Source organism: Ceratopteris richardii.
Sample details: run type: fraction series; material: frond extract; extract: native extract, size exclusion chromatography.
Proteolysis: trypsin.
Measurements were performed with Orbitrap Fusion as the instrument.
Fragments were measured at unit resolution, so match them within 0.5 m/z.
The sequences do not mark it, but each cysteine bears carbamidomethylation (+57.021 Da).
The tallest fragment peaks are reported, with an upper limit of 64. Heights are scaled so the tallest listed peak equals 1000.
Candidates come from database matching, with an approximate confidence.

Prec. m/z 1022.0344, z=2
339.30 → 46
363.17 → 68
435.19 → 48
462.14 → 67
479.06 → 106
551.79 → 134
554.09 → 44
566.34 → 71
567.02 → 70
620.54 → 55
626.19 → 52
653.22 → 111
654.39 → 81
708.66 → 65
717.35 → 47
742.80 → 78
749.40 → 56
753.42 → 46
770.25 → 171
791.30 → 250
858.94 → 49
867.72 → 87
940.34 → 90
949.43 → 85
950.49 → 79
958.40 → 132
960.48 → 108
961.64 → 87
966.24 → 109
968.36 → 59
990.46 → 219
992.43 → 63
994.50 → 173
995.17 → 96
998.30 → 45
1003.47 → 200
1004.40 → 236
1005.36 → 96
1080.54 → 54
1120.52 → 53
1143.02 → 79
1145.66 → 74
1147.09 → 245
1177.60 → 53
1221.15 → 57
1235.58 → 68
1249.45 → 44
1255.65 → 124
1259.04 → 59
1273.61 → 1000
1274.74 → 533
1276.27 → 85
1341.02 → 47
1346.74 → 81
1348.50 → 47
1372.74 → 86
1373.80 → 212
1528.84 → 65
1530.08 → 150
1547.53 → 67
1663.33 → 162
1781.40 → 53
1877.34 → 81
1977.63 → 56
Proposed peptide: EGQSIGVVPPGVDQNGKPHK [90%]
Modified residues: none | Chemical formula: C88H143N27O29 | Bonds covered: 7 of 19 | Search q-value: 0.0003 | Organism: Ceratopteris richardii | Measured neutral mass: 2042.054 Da
Ions assigned: y3-H2O at 363.17, b6-H2O at 554.09, y5 at 566.34, b7-H2O at 653.22, b8-NH3 at 753.42, b8 at 770.25, y7-NH3 at 791.30, b9 at 867.72, b11-H2O at 1003.47, b11-NH3 or y9-H2O at 1004.40, b12 at 1120.52, b13 at 1235.58, y12-H2O at 1255.65, y12 at 1273.61, y12 iso1 at 1274.74, b14-NH3 at 1346.74, y13 at 1372.74, y15 at 1528.84